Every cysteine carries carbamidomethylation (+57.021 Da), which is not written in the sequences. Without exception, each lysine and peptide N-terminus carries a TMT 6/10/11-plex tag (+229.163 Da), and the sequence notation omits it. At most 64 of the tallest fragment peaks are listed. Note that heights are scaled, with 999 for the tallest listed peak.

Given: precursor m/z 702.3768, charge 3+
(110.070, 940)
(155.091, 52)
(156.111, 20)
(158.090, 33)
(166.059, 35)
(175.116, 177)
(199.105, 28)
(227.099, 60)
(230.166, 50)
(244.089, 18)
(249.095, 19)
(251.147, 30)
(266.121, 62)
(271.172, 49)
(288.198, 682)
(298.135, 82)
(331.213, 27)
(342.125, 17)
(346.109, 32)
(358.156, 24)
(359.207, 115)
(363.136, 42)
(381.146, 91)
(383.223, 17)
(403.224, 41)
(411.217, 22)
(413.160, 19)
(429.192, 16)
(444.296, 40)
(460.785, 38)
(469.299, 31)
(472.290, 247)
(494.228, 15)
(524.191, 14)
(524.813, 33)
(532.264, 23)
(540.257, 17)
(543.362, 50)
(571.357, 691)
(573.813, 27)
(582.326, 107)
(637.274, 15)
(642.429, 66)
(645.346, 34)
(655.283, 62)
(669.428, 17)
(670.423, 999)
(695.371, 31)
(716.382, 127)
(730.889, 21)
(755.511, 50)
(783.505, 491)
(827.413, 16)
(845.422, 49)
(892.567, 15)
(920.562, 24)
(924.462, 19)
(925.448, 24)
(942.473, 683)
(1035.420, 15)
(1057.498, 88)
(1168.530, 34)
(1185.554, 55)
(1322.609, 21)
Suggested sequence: EIVVIHQDPEALEDIR (99%)
Modifications: only the fixed ones; Chemical formula: C90[13C]4H154N23[15N]O30; Precursor error: -13.4 ppm; Matched intensity: 96%; Bonds covered: 15 of 15; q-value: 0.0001; Observed mass: 2104.109 Da
Peak annotations:
(110.070, 940) (imm(H))
(155.091, 52) (unassigned)
(156.111, 20) (unassigned)
(158.090, 33) (y1-17)
(166.059, 35) (unassigned)
(175.116, 177) (y1)
(199.105, 28) (internal-PE-28)
(227.099, 60) (internal-PE)
(230.166, 50) (tag ion)
(244.089, 18) (internal-QD)
(249.095, 19) (unassigned)
(251.147, 30) (internal-IH)
(266.121, 62) (internal-HQ)
(271.172, 49) (y2-17)
(288.198, 682) (y2)
(298.135, 82) (internal-PEA)
(331.213, 27) (a1)
(342.125, 17) (internal-DPE)
(346.109, 32) (unassigned)
(358.156, 24) (internal-LED)
(359.207, 115) (b1)
(363.136, 42) (unassigned)
(381.146, 91) (internal-HQD)
(383.223, 17) (unassigned)
(403.224, 41) (y3)
(411.217, 22) (internal-PEAL)
(413.160, 19) (internal-DPEA)
(429.192, 16) (internal-ALED)
(444.296, 40) (a2)
(460.785, 38) (b6^2)
(469.299, 31) (unassigned)
(472.290, 247) (b2)
(494.228, 15) (internal-IHQD)
(524.191, 14) (unassigned)
(524.813, 33) (b7^2)
(532.264, 23) (y4)
(540.257, 17) (internal-PEALE)
(543.362, 50) (a3)
(571.357, 691) (b3)
(573.813, 27) (b8-17^2)
(582.326, 107) (b8^2)
(637.274, 15) (unassigned)
(642.429, 66) (a4)
(645.346, 34) (y5)
(655.283, 62) (internal-PEALED)
(669.428, 17) (unassigned)
(670.423, 999) (b4)
(695.371, 31) (b10^2)
(716.382, 127) (y6)
(730.889, 21) (b11^2)
(755.511, 50) (a5)
(783.505, 491) (b5)
(827.413, 16) (y7-18)
(845.422, 49) (y7)
(892.567, 15) (a6)
(920.562, 24) (b6)
(924.462, 19) (y8-18)
(925.448, 24) (y8-17)
(942.473, 683) (y8)
(1035.420, 15) (unassigned)
(1057.498, 88) (y9)
(1168.530, 34) (y10-17)
(1185.554, 55) (y10)
(1322.609, 21) (y11)

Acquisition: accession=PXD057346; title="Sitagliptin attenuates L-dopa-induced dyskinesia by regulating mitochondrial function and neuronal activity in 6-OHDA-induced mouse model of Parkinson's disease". The analysed material came from Mus musculus. Cleavage enzyme: trypsin. How were the spectra acquired? On Orbitrap Exploris 240, using HCD.